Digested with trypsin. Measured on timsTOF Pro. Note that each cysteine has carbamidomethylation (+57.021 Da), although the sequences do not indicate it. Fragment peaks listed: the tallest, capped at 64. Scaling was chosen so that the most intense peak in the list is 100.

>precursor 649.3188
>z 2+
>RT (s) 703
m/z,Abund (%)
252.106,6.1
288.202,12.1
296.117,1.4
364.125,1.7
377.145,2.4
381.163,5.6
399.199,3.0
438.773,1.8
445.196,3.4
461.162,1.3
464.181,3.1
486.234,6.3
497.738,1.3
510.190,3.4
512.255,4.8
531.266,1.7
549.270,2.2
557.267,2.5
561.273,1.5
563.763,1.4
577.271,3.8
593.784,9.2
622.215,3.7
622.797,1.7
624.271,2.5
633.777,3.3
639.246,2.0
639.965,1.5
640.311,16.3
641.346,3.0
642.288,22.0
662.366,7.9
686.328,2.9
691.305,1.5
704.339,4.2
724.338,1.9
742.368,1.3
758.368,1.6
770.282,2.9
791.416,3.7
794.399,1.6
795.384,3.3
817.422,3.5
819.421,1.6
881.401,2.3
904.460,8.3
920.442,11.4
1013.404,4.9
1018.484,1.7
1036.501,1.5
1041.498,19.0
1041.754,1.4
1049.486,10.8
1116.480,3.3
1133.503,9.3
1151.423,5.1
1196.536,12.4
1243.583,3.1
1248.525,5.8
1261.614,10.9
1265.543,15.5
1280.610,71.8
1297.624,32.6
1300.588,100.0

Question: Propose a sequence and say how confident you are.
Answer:
1. QQHSIFASHDK (very high, 99%)

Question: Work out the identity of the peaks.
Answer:
399.199	y3 +HDK
486.234	y4 +S
557.267	y5 +A
704.339	y6 +F
817.422	y7 +I
904.460	y8 +S
1041.498	y9 +H
1036.501	b9
686.328	y6-H2O
512.255	y9-H2O 2+
464.181	b4-NH3
577.271	b5-NH3
724.338	b6-NH3
794.399	b7-H2O
795.384	b7-NH3
1018.484	b9-H2O
1133.503	b10-H2O
640.311	prec-H2O 2+
1297.624	prec

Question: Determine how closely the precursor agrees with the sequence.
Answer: Error in ppm: +1.5 (calculated m/z 649.3178).

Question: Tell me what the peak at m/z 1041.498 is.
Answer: The ion at m/z 1041.498 is y9, corresponding to the last 9 residues (HSIFASHDK), charge 1+.